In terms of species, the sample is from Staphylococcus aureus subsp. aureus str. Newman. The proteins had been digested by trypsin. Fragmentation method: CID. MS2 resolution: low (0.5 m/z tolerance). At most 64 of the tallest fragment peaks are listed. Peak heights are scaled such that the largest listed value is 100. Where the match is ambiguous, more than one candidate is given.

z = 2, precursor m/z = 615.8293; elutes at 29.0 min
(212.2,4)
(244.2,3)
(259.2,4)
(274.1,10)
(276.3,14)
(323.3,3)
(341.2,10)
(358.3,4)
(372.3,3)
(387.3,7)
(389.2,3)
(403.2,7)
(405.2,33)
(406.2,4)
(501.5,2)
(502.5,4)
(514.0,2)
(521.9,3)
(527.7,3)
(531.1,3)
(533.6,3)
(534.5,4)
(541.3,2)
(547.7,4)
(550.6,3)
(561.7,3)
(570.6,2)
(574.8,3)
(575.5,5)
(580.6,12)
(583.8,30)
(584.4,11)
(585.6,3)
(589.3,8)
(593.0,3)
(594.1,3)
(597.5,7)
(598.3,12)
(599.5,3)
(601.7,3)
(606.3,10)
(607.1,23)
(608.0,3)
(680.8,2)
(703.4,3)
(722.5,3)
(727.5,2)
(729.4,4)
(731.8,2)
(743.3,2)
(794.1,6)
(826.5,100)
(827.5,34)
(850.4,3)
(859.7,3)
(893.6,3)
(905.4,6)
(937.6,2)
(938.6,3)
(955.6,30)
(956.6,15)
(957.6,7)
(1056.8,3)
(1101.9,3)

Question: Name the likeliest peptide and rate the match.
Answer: {"M(ox)KEPLNVEVR": "99%"}

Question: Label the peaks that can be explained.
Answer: [(259.2, "b(2)-17"), (274.1, "y(2)"), (276.3, "b(2)"), (387.3, "b(3)-18"), (403.2, "y(3)"), (405.2, "b(3)"), (406.2, "b(3) iso1"), (598.3, "b(5)-17 or y(5)-18"), (607.1, "prec-18^2"), (826.5, "y(7)"), (827.5, "y(7) iso1"), (937.6, "y(8)-18"), (938.6, "y(8)-17"), (955.6, "y(8)"), (956.6, "y(8) iso1")]